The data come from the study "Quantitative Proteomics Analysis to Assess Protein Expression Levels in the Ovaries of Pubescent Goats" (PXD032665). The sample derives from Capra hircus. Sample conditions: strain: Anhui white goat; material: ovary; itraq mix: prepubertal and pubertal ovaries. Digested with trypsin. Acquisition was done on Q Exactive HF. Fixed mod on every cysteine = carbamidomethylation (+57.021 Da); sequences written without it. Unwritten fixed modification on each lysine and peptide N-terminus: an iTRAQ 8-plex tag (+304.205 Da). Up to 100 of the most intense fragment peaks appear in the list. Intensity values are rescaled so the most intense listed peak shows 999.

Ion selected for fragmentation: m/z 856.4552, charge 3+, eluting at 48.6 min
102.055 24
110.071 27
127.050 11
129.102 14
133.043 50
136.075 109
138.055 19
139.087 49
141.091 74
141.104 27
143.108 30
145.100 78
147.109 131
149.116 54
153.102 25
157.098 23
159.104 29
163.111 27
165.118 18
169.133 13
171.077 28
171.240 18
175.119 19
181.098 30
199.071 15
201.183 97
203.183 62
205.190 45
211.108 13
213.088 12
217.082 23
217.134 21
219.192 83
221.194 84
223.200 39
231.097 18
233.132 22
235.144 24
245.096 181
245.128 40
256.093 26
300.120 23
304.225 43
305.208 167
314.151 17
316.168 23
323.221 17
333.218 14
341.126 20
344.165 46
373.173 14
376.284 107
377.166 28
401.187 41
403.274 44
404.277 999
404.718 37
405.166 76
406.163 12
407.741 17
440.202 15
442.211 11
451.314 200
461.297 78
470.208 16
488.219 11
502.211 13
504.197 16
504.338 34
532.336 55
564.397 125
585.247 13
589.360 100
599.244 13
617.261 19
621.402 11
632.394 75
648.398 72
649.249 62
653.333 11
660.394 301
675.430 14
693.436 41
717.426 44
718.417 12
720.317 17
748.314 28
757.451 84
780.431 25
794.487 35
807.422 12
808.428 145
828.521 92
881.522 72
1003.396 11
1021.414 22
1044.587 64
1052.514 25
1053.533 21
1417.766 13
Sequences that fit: {"VPFCPM[+15.9949]VGSEVYSTEIK": "high, 90%"}
Mods: oxidation on M6 | Formula: C101[13C]14H183N25[15N]2O34S2 | Calculated mass: 2566.3273 Da | Share of listed intensity explained: 42% | Order taken from the database: P2-F3, P5-M6, V7-V11
Peak assignments: y1+ 451.314 | y2+ 564.397 | y3+ 693.436 | y4+ 794.487 | y5+ 881.522 | y6+ 1044.587 | b1+ 404.277 | b3+ 648.398 | b4+ 808.428 | b6+ 1052.514 | y3-H2O+ 675.430 | a1+ 376.284 | a4+ 780.431 | internal-PFCP 502.211 | internal-PFCPM[+15.9949]V 748.314 | immonium E 102.055 | immonium C(cam) 133.043 | immonium Y 136.075 | tag ion 305.208